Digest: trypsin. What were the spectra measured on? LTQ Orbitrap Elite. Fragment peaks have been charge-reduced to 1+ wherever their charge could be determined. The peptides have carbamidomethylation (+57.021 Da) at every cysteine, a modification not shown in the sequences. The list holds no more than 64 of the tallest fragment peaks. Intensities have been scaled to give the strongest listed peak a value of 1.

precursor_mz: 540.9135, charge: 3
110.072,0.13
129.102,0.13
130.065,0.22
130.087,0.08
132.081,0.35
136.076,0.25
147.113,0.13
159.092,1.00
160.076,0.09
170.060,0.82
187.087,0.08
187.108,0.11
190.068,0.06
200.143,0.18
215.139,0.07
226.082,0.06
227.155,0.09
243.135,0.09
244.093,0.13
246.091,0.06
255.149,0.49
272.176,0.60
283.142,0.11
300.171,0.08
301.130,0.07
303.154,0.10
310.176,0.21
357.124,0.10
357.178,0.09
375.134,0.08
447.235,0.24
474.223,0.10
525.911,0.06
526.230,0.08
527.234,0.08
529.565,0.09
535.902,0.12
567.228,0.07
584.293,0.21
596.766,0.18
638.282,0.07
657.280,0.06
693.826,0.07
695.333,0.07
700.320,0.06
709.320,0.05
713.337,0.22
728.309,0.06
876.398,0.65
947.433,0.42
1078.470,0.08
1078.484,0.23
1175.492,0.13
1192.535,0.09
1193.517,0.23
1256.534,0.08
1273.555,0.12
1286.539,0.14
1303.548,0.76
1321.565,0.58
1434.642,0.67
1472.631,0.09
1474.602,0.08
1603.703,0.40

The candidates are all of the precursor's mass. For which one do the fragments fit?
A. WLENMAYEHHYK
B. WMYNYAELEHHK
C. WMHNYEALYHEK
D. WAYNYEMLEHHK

A

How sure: 99%
Assignments: y1 at 147.113, y2 at 310.176, y3 at 447.235, y4 at 584.293, y5 at 713.337, y5^2 at 357.178, y6 at 876.398, y7 at 947.433, y7^2 at 474.223, y8 at 1078.484, y9 at 1192.535, y9^2 at 596.766, y10 at 1321.565, y11 at 1434.642, b2 at 300.171, b11 at 1474.602, y1-H2O at 129.102, y1-NH3 at 130.087, y5-H2O at 695.333, y9-NH3 at 1175.492, y10-H2O at 1303.548, y11-NH3^2 at 709.320, b4-NH3 at 526.230, b5-NH3 at 657.280, b6-NH3 at 728.309, a2 at 272.176, LE-CO internal at 215.139, EN-H2O internal at 226.082, LE internal at 243.135, EN internal at 244.093, NM internal at 246.091, HY internal at 301.130, ENM-H2O internal at 357.124, ENM internal at 375.134, YEHH internal at 567.228, immonium H at 110.072, immonium Y at 136.076, immonium W at 159.092